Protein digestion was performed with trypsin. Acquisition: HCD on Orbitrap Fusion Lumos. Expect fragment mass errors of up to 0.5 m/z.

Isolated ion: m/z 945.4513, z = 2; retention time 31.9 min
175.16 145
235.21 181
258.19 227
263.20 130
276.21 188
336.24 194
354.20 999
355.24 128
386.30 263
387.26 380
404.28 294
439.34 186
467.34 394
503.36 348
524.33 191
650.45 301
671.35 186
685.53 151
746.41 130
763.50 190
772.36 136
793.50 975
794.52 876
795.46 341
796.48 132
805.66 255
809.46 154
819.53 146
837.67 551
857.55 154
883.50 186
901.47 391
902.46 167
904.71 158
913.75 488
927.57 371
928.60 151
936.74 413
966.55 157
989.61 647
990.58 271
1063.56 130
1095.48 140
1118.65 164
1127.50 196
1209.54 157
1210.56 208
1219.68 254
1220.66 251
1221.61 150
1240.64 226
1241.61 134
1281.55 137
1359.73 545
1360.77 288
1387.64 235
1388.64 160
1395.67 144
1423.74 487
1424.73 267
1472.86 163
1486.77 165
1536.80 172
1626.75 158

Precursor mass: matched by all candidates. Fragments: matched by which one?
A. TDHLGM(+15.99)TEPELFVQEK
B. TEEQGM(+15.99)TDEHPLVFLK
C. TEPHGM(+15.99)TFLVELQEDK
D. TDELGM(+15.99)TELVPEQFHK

Option A, TDHLGM(+15.99)TEPELFVQEK. Matches among the b and y ions: 21 for A, 1 for B, 1 for C and 1 for D.

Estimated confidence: 99%
Ions assigned: 258.19 y2-H2O | 276.21 y2 | 336.24 b3-H2O | 354.20 b3 | 355.24 b3 M+1 | 386.30 y3-H2O | 387.26 y3-NH3 | 404.28 y3 | 439.34 a4 | 467.34 b4 | 503.36 y4 | 524.33 b5 | 650.45 y5 | 671.35 b6 | 746.41 y6-NH3 | 763.50 y6 | 772.36 b7 | 837.67 y14²⁺ | 883.50 b8-H2O | 901.47 b8 | 902.46 b8 M+1 | 936.74 parent-H2O²⁺ | 989.61 y8 | 990.58 y8 M+1 | 1118.65 y9 | 1127.50 b10 | 1219.68 y10 | 1240.64 b11 | 1241.61 b11 M+1 | 1387.64 b12 | 1388.64 b12 M+1 | 1423.74 y12 | 1424.73 y12 M+1 | 1486.77 b13 | 1536.80 y13